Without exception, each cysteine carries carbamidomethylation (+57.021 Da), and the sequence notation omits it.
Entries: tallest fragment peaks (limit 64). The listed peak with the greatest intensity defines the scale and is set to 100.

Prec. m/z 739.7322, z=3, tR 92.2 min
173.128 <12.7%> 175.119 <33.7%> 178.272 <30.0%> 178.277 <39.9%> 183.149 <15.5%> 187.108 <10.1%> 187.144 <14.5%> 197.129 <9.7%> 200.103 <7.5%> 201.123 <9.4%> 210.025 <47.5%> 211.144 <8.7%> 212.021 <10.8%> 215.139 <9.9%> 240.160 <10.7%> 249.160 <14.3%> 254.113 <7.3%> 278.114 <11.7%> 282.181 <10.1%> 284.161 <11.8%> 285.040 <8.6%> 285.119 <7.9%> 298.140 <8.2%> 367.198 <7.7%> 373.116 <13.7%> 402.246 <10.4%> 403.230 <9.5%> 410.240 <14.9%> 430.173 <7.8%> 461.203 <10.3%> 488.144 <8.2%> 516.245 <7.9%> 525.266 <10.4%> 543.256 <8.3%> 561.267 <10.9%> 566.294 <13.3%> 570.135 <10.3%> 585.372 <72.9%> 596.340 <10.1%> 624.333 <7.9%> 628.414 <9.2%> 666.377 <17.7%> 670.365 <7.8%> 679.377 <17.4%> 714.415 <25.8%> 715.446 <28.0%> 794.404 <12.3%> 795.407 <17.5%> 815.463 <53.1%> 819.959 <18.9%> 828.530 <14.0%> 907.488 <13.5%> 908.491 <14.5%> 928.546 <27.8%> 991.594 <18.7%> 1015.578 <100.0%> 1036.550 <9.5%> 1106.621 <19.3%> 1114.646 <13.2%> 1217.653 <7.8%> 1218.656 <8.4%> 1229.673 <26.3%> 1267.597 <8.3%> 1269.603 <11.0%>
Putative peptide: YNSTLPLAQN[Deamidated]VSLTEPILSR
ID confidence: probable, 95%
Alternative assignments: none
Molecular formula: C98H161N25O33; Monoisotopic mass: 2216.1689 Da; Explained intensity: 41%; Precursor neutral mass: 2216.175 Da; Order not shown by the fragments: Y1-N2, S3-L5, P6-Q9, P16-S19
Assigned peaks:
  175.12 y(1)
  585.37 y(5)
  714.42 y(6)
  815.46 y(7)
  928.55 y(8)
  1015.58 y(9)
  1114.65 y(10)
  1229.67 y(11)
  819.96 y(15)^2
  278.11 b(2)
  670.37 y(12)-18^2
  561.27 b(5)-18
  282.18 int(PLA)
  410.24 int(PLAQ)
  525.27 int(PLAQN[Deamidated])
  624.33 int(PLAQN[Deamidated]V)

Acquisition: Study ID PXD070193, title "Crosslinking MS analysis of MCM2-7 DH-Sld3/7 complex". Taxon: Saccharomyces cerevisiae. Experimental condition: run type: fraction series; material: purified MCM2-7 double hexamer-Sld3/Sld7 protein complex; treatment: BS3 crosslinking; dose: 5 mM BS3; extract: tryptic peptides, size exclusion enriched crosslinked peptides; fraction: SEC fraction 9. Peptides were produced with trypsin as the protease. The mass spectrometer was Orbitrap Fusion Lumos.